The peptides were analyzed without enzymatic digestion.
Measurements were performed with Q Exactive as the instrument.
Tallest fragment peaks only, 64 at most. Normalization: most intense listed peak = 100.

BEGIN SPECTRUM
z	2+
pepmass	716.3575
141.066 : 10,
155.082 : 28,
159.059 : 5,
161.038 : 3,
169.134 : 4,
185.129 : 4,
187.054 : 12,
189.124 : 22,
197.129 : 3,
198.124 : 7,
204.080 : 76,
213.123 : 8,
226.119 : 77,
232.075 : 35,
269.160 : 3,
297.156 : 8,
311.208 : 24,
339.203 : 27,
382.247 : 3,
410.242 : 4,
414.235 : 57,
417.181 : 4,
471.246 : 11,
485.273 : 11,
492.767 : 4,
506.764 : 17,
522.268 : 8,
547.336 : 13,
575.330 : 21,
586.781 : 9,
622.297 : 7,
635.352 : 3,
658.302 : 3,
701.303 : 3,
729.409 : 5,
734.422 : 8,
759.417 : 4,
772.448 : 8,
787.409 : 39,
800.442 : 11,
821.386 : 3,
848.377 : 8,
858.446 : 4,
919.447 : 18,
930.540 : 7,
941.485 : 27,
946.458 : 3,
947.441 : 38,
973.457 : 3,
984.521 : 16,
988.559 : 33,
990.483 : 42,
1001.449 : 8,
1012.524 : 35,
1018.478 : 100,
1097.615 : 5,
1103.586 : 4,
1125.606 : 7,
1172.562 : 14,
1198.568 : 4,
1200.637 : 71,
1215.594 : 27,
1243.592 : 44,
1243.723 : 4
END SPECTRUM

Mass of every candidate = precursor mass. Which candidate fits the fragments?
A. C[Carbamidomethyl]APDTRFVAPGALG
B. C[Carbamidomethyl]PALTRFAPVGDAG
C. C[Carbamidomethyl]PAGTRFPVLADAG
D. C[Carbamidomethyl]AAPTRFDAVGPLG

Answer: A
Matching b and y ions: 15 for A, 2 for B, 1 for C and 5 for D.

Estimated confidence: 0.99
Peak assignments: y2 at 189.124, y5 at 414.235, y6 at 485.273, y10 at 988.559, y11 at 1103.586, y12 at 1200.637, b2 at 232.075, b6 at 701.303, b7 at 848.377, b8 at 947.441, b9 at 1018.478, b11 at 1172.562, b11²⁺ at 586.781, b12 at 1243.592, b12²⁺ at 622.297, b9-NH3 at 1001.449, a2 at 204.080, a8 at 919.447, a9 at 990.483, a12 at 1215.594, internal PG at 155.082, internal AL at 185.129, internal APG at 226.119, internal APGA at 297.156, internal PGAL at 339.203